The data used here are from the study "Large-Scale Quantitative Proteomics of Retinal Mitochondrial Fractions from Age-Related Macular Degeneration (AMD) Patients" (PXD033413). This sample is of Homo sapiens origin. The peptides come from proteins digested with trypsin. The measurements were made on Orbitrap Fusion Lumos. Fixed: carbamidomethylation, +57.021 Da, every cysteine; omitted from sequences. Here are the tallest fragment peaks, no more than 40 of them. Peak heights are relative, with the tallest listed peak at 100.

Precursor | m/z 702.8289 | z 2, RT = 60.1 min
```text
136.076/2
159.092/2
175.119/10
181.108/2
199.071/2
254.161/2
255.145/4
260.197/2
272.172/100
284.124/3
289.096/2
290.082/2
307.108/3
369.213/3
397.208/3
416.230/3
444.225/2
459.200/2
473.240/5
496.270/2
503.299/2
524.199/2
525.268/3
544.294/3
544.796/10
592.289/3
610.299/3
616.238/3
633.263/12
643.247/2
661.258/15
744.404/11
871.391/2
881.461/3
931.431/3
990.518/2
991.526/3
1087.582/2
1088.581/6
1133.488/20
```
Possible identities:
  SDSYAHPLFDPR [80%]
Peak labels: 272.172 = y2, 1133.488 = b10, 661.258 = b6, 633.263 = a6, 744.404 = y6, 175.119 = y1, 473.240 = internal-PLFD, 255.145 = y2-NH3, 881.461 = y7, 643.247 = b6-H2O, 254.161 = y2-H2O, 524.199 = b5, 136.076 = immonium Y, 871.391 = b8, 459.200 = internal-SYAH